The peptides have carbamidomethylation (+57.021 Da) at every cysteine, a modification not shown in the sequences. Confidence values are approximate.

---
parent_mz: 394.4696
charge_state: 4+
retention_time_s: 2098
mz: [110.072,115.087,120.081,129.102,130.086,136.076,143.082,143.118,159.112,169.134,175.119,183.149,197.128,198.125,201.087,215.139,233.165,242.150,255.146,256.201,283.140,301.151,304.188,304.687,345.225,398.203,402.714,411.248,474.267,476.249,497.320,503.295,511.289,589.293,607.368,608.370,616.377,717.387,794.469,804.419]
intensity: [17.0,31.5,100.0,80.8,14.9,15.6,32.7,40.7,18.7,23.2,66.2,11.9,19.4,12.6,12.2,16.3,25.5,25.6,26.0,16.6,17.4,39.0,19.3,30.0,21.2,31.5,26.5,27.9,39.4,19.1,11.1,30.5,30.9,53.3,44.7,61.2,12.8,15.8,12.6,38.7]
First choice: KGDPILFSKDEGIR (very high)
Modifications: none
Monoisotopic mass: 1573.8464 Da
Mass error: +1.8 ppm
Explained intensity: 42%
Backbone bonds with an ion: 10 of 13
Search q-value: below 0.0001
Protein's organism: Streptomyces peucetius
Neutral mass: 1573.849 Da
Order taken from the database: K1-D3, G12-I13
Peak assignments: y(1)+ at 175.119, y(3)+ at 345.225, y(4)+ at 474.267, y(5)+ at 589.293, y(6)+ at 717.387, y(7)+ at 804.419, y(7)++ at 402.714, y(8)++ at 476.249, b(3)+ at 301.151, b(4)+ at 398.203, b(5)+ at 511.289, b(3)-H2O+ at 283.140, F immonium at 120.081

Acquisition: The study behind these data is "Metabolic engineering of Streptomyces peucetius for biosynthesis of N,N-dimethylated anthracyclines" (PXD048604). Source species: Streptomyces peucetius subsp. caesius. Biomass lysed in SDS buffer, chloroform-methanol precipitation, RapiGest, DTT/iodoacetamide, trypsin digestion, StageTip C18 desalting; nanoLC (HSS T3 C18) on Q Exactive HF, positive DDA, MaxQuant LFQ. Cleaved with trypsin. The measurements used Q Exactive HF as the mass spectrometer and HCD for fragmentation.